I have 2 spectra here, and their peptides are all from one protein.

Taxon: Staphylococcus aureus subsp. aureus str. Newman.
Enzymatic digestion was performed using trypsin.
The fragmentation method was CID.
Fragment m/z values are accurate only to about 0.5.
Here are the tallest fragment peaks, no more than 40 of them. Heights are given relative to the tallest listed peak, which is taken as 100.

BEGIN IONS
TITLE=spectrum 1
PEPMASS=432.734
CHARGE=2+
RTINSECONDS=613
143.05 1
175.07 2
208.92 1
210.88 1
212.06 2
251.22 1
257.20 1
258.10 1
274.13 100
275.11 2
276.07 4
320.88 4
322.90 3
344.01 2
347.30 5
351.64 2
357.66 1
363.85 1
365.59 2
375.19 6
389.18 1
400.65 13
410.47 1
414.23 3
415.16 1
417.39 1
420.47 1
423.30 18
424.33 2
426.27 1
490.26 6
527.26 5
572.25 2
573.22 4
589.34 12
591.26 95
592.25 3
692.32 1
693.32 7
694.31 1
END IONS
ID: M(ox)KVTDVR
Confidence: 99%
Also possible: none close
Interpreted peaks:
y1 175.07
y2 274.13
b2 276.07
a3 347.30
b3 375.19
p-H2O++ 423.30
y4 490.26
b5-H2O 573.22
y5 589.34
b5 591.26
b5 isotope 592.25

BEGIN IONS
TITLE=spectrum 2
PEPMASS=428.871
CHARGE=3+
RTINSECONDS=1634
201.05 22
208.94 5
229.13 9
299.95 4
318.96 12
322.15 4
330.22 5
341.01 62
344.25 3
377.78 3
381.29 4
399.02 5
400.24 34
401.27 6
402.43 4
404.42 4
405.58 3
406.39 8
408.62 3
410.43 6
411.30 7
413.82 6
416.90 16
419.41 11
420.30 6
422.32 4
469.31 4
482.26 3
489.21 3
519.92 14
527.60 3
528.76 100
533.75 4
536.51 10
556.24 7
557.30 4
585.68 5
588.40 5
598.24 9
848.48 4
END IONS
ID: DIAHPINSDM(ox)R
Confidence: 95%
Also possible: none close
Interpreted peaks:
a2 201.05
b2 229.13
y2 322.15
b7++ 381.29
b9++ 482.26
y9-H2O++ 519.92
y9++ 528.76

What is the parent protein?
Putative septation protein SpoVG (spoVG, A6QEF1).

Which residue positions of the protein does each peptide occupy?
MKVTDVR (1-7), DIAHPINSDMR (59-69).

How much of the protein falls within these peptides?
They cover 18 of 100 residues (18%).